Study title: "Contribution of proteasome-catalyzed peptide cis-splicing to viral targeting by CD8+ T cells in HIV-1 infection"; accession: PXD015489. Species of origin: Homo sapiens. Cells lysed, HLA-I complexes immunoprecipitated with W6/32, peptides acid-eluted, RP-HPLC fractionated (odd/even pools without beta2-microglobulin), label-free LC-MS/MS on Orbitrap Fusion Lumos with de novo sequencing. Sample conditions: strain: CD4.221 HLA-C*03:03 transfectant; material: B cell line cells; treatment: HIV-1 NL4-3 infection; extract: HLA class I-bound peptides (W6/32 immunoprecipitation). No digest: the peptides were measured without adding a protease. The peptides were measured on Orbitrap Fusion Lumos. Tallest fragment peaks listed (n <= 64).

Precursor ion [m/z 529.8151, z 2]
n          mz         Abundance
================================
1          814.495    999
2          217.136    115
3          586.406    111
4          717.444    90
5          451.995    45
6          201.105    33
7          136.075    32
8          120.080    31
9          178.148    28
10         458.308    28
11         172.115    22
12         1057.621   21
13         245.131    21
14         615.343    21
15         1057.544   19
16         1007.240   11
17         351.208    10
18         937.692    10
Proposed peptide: MLPMKVRAL (prob. 99%)
Formula: C47H87N13O10S2; Calculated monoisotopic mass: 1057.6140 Da; Precursor error: +1.5 ppm; Backbone bonds with an ion: 4 of 8; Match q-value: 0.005; Protein's organism: Homo sapiens
Fragment ions: a2 (217.136); b2 (245.131); y4 (458.308); y5 (586.406); y6 (717.444); y7 (814.495)